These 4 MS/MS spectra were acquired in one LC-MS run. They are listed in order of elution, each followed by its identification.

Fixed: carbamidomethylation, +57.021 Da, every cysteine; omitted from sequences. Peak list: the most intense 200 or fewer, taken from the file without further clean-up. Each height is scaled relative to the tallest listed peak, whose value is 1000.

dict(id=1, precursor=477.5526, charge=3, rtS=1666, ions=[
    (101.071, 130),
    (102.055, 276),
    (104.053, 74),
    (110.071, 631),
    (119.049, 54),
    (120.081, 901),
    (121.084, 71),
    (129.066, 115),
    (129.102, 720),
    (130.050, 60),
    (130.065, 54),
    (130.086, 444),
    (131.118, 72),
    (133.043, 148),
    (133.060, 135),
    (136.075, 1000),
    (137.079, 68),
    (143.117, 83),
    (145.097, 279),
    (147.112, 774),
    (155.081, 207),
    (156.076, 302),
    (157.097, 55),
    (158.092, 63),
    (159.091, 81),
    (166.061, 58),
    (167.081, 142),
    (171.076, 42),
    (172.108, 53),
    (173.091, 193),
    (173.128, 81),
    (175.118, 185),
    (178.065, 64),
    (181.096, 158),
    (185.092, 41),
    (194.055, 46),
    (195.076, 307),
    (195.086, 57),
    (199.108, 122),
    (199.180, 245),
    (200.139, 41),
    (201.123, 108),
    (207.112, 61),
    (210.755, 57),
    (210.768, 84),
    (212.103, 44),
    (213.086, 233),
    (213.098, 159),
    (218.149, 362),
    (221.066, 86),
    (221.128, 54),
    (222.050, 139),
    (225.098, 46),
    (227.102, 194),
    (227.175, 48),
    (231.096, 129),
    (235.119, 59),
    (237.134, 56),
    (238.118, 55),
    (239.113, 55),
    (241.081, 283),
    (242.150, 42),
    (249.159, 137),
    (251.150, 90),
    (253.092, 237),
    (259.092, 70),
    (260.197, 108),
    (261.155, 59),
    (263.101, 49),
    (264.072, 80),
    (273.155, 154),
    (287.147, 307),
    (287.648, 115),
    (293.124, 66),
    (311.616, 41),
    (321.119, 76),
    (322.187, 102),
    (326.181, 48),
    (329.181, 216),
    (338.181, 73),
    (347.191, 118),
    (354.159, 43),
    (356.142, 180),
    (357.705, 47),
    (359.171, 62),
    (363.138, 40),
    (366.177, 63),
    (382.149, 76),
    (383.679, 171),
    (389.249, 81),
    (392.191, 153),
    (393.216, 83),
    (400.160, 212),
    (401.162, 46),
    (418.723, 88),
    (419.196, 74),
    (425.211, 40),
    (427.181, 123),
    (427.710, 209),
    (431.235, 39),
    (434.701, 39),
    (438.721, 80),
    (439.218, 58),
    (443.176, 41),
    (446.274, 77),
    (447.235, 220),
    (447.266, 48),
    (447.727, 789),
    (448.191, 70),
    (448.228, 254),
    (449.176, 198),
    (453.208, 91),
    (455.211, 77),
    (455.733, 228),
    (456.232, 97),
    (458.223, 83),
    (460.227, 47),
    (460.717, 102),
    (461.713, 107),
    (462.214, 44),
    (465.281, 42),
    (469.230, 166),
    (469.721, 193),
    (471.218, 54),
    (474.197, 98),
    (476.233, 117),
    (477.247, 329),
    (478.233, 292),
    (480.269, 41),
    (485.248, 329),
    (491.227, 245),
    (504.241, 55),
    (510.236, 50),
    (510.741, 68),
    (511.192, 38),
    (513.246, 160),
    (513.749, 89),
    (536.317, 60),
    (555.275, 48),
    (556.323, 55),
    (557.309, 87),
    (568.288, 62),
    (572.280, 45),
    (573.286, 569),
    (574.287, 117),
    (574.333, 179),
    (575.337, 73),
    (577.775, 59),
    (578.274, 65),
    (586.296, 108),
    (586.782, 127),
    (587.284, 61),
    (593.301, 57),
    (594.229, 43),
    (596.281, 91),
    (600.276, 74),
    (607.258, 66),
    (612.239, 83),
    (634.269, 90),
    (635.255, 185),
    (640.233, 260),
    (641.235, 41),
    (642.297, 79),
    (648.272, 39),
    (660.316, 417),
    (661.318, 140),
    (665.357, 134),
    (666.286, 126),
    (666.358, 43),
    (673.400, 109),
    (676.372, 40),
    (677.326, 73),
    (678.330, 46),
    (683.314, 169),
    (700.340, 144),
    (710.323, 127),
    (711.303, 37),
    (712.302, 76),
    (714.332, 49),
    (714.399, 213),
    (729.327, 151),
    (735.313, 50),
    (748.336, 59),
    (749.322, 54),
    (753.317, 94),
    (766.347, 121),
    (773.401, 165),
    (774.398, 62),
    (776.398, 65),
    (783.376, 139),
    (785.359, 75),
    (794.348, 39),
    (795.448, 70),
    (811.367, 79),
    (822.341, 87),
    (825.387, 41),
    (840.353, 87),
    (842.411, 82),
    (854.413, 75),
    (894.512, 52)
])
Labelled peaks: y1+ = 147.11, y2+ = 218.15, y3+ = 347.19, y5+ = 573.29, y5++ = 287.15, y6+ = 660.32, y7+ = 773.40, y8++ = 455.73, y9++ = 513.25, y10++ = 586.78, b2+ = 259.09, y1-H2O+ = 129.10, y1-NH3+ = 130.09, y2-H2O+ = 200.14, y2-NH3+ = 201.12, y3-H2O+ = 329.18, y4-H2O+ = 458.22, y5-H2O+ = 555.28, y9-H2O++ = 504.24, y10-H2O++ = 577.78, b2-H2O+ = 241.08, b5-H2O+ = 640.23, b6-H2O+ = 753.32, b7-H2O+ = 840.35, a1+ = 102.06, a2+ = 231.10, internal HLS = 338.18, internal PEE = 356.14, internal DHL = 366.18, internal FDH = 400.16, internal PEEA = 427.18, internal SPEE = 443.18, internal DHLS = 453.21, H immonium = 110.07, F immonium = 120.08, F immonium 13C = 121.08, y5++ 13C = 287.65, internal FDH 13C = 401.16, y8++ 13C = 456.23, y9++ 13C = 513.75, y5+ 13C = 574.29, y10-H2O++ 13C = 578.27, y10++ 13C = 587.28, b5-H2O+ 13C = 641.24, y6+ 13C = 661.32, y7+ 13C = 774.40
Leading candidate: EEFDHLSPEEAK
Match probability: 99%
Mods: none
Theoretical neutral mass: 1429.6361 Da
Protein: Reticulocalbin-3 (LOC116294961, A0A6P8HQ76)
Position in protein: 60-71
Observed mass: 1429.636 Da
Order not fixed by the main ion series: P8-E9

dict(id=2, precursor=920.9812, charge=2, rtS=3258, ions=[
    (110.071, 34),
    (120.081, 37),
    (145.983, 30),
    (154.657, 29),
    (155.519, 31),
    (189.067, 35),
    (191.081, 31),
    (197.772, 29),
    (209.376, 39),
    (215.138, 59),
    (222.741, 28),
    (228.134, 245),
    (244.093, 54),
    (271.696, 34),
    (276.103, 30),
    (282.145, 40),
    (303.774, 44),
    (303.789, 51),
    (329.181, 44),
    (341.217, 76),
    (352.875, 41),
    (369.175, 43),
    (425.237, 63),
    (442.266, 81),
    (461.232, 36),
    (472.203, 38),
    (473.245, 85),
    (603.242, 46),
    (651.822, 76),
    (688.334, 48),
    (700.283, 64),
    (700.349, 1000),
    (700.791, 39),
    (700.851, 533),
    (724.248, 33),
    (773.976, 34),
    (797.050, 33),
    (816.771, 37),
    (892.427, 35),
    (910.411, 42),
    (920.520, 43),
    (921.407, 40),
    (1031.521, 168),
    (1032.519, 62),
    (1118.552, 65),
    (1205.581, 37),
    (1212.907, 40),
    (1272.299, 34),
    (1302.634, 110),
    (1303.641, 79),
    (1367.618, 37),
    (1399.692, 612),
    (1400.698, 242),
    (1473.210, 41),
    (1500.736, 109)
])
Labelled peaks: y5+ = 473.25, y8+ = 688.33, y11+ = 1031.52, y12+ = 1118.55, y13+ = 1205.58, y14+ = 1302.63, y14++ = 651.82, y15+ = 1399.69, y15++ = 700.35, y16+ = 1500.74, b2+ = 228.13, b3+ = 341.22, b4+ = 442.27, b4-NH3+ = 425.24, internal IT = 215.14, internal PPS = 282.15, internal NIT = 329.18, internal PPSS = 369.18, F immonium = 120.08, y15++ 13C = 700.85, y11+ 13C = 1032.52, y14+ 13C = 1303.64, y15+ 13C = 1400.70
Leading candidate: LNITPPSSPVFGGTPGSGR
Match probability: 99%
Mods: none
Theoretical neutral mass: 1839.9479 Da
Protein: Lamin-A-like isoform X2 (LOC116306100, A0A6P8IXY5)
Position in protein: 395-413
Observed mass: 1839.948 Da
Order not fixed by the main ion series: L1-N2, P9-F11, G12-T14, P15-R19

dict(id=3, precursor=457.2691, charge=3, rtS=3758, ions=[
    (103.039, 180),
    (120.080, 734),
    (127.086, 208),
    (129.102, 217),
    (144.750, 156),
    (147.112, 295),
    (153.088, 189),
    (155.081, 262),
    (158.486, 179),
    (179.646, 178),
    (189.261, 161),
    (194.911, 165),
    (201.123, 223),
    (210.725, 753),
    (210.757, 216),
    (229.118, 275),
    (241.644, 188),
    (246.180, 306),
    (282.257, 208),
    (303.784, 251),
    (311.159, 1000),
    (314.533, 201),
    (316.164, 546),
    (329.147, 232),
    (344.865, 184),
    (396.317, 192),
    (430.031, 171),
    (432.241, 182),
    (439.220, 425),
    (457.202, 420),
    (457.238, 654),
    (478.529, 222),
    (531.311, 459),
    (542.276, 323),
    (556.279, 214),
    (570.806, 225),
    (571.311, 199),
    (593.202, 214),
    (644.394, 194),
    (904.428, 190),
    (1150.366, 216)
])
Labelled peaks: y1+ = 147.11, y2+ = 246.18, y4+ = 432.24, y5+ = 531.31, y6+ = 644.39, b2+ = 229.12, b5+ = 542.28, y1-H2O+ = 129.10, a2+ = 201.12
Leading candidate: VEIEAIAIVGEVK
Match probability: 99%
Mods: none
Theoretical neutral mass: 1368.7864 Da
Protein: 2-iminobutanoate/2-iminopropanoate deaminase-like isoform X2 (LOC116288938, A0A6P8HGF7)
Position in protein: 129-141
Observed mass: 1368.785 Da
Order not fixed by the main ion series: V1-E2, I3-A5, I6-A7, G10-E11

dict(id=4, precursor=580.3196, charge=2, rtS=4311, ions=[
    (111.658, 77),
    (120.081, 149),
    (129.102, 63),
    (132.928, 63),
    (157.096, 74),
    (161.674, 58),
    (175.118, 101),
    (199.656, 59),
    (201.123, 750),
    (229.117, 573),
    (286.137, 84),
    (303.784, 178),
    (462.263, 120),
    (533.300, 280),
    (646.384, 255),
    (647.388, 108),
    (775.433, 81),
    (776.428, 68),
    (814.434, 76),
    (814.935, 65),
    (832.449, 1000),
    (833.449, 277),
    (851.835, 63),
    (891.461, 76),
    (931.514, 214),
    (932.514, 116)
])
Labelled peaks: y1+ = 175.12, y4+ = 462.26, y5+ = 533.30, y6+ = 646.38, y7+ = 775.43, y8+ = 832.45, y9+ = 931.51, b2+ = 229.12, y8-H2O+ = 814.43, a2+ = 201.12, internal VG-CO = 129.10, internal VG = 157.10, internal VGE = 286.14, y6+ 13C = 647.39, y8+ 13C = 833.45, y9+ 13C = 932.51
Leading candidate: DLVGEIASSLR
Match probability: 99%
Mods: none
Theoretical neutral mass: 1158.6245 Da
Protein: alpha-L-fucosidase (LOC116298073, A0A6P8I364)
Position in protein: 155-165
Observed mass: 1158.625 Da
Order not fixed by the main ion series: D1-L2, S8-L10

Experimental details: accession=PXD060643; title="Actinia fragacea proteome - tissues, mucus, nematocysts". The sample derives from Actinia fragacea. Recorded for this sample: extract: SDT buffer protein extract, trypsin digest. Digestion: trypsin. Acquired on Q Exactive HF with HCD.